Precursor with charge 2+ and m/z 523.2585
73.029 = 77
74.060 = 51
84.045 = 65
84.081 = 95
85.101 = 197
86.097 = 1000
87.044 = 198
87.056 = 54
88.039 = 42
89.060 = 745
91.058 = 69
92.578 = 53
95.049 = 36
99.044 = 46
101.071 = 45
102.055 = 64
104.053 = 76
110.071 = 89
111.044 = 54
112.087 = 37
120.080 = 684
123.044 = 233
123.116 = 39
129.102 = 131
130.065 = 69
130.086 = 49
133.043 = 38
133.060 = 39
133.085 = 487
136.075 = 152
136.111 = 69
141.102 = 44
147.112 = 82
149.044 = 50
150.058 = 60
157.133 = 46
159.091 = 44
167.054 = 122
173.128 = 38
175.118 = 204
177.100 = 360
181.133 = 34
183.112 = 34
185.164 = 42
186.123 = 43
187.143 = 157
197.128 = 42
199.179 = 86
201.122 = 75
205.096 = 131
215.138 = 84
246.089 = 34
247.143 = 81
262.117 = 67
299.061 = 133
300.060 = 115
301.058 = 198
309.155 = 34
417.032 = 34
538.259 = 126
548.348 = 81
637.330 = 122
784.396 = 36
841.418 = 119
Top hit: GFGFVSFER
Est. probability: 99%
Runners-up: -
Formula: C50H68N12O13; Calculated mass: 1044.5029 Da; Precursor mass error: -0.4 ppm; Matched intensity: 25%; Cleavages seen: 5 of 8; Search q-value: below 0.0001; Stretches of unproven order: G1-F2, S6-E8
Identified fragments: 175.118 = y1; 538.259 = y4; 637.330 = y5; 784.396 = y6; 841.418 = y7; 205.096 = b2; 262.117 = b3; 177.100 = a2; 84.045 = imm. E-H2O; 102.055 = imm. E; 112.087 = imm. R-NH3; 120.080 = imm. F

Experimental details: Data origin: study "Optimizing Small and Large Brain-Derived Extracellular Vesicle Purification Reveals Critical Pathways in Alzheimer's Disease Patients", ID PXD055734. Organism: Homo sapiens. Sample conditions: material: brain-derived extracellular vesicles (prefrontal cortex, post-mortem); clinical group: Alzheimer's disease; extract: enriched-large extracellular vesicles; brain dissociation enzyme: collagenase. Proteolysis was carried out with trypsin. MS instrument: Q Exactive | fragmentation: HCD.